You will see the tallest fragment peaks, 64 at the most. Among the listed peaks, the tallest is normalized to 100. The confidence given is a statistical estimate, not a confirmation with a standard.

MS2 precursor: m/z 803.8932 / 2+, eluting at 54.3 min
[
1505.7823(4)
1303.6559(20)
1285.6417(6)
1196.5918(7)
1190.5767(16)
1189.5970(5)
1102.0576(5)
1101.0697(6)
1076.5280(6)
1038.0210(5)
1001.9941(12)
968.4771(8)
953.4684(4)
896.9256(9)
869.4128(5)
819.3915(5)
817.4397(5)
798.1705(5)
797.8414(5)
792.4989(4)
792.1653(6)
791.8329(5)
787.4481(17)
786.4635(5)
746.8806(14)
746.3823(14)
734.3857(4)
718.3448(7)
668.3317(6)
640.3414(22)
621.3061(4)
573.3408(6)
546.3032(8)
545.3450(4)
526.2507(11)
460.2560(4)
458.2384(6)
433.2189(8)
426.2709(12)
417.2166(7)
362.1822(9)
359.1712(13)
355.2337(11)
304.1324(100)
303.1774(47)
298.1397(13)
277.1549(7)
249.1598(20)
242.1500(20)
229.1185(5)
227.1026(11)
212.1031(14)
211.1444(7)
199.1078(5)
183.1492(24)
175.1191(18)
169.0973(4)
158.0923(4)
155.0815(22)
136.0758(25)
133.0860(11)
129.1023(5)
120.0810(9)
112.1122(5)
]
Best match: SKMEELTSGLNLPGM [fairly high, 90%]
Mods: none
Elemental formula: C67H115N17O24S2
Theoretical neutral mass: 1605.7742 Da
Precursor error: -1.5 ppm
Matched intensity: 24%
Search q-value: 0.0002
Observed mass: 1605.772 Da
Order not fixed by the main ion series: S1-L6, S8-L10, P13-M15
Ions assigned:
[
1505.7823(4) <unknown>
1303.6559(20) <b12>
1285.6417(6) <b12-H2O>
1196.5918(7) <unknown>
1190.5767(16) <b11>
1189.5970(5) <unknown>
1102.0576(5) <unknown>
1101.0697(6) <unknown>
1076.5280(6) <b10>
1038.0210(5) <unknown>
1001.9941(12) <unknown>
968.4771(8) <unknown>
953.4684(4) <unknown>
896.9256(9) <unknown>
869.4128(5) <unknown>
819.3915(5) <b7>
817.4397(5) <unknown>
798.1705(5) <unknown>
797.8414(5) <unknown>
792.4989(4) <unknown>
792.1653(6) <unknown>
791.8329(5) <unknown>
787.4481(17) <unknown>
786.4635(5) <unknown>
746.8806(14) <unknown>
746.3823(14) <unknown>
734.3857(4) <unknown>
718.3448(7) <b6>
668.3317(6) <unknown>
640.3414(22) <unknown>
621.3061(4) <unknown>
573.3408(6) <unknown>
546.3032(8) <unknown>
545.3450(4) <unknown>
526.2507(11) <unknown>
460.2560(4) <unknown>
458.2384(6) <unknown>
433.2189(8) <unknown>
426.2709(12) <unknown>
417.2166(7) <y4>
362.1822(9) <unknown>
359.1712(13) <unknown>
355.2337(11) <unknown>
304.1324(100) <y3>
303.1774(47) <unknown>
298.1397(13) <unknown>
277.1549(7) <unknown>
249.1598(20) <unknown>
242.1500(20) <unknown>
229.1185(5) <unknown>
227.1026(11) <unknown>
212.1031(14) <unknown>
211.1444(7) <unknown>
199.1078(5) <b2-NH3>
183.1492(24) <unknown>
175.1191(18) <unknown>
169.0973(4) <unknown>
158.0923(4) <unknown>
155.0815(22) <unknown>
136.0758(25) <unknown>
133.0860(11) <unknown>
129.1023(5) <unknown>
120.0810(9) <unknown>
112.1122(5) <unknown>
]

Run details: The sample originates from Synechocystis sp. PCC 6803 substr. GT-I. Conditions of this sample: strain: PCC 6803 substrain GT-I; material: cells; medium: BG-11; setting: turbidostat photobioreactor, artificial day-night light regime, 7% CO2. Peptides were generated by digestion with trypsin. These are HCD spectra acquired on Q Exactive HF.